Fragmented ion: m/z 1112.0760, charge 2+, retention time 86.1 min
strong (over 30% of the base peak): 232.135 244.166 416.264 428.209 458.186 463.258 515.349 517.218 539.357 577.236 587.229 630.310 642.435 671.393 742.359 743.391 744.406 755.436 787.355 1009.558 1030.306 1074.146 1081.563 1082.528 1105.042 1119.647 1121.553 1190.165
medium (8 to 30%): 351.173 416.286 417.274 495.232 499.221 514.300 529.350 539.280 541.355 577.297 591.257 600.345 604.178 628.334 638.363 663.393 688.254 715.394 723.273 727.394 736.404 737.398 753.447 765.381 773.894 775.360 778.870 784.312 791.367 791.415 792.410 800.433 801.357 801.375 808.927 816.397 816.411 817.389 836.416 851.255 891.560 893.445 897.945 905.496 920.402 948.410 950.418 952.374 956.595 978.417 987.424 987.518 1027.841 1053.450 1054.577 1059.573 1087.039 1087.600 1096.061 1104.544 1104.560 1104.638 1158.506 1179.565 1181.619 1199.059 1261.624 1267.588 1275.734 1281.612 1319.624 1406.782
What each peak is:
y4	416.26
b5-H2O	458.19
y5	529.35
b6-H2O	587.23
y12^2	638.36
y6	642.44
b8-H2O	801.36
b9	948.41
y9	956.60
b10-H2O	987.42
y20-H2O^2	1059.57
y10	1119.65
b12	1267.59
y12	1275.73
Peptide candidates: {"STEGTETIEGVYNTVLLAIGR": "probable, 90%"}
Precursor mass error: -2.5 ppm | Explained intensity: 16% | Source protein: Thioredoxin reductase 3 (TXNRD3, Q86VQ6) | Residues: 417-437 | Residues the ladder does not order: S1-E9, G10-V11, N13-V15, A18-R21

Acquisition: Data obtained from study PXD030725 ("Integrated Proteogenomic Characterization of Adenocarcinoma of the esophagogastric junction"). The biological material was derived from Homo sapiens. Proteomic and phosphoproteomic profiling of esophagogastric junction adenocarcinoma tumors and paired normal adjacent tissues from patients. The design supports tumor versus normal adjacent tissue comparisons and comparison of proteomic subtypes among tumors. The sample: material: esophagogastric junction tissue. The proteins had been digested by trypsin. The peptides were measured on autoflex.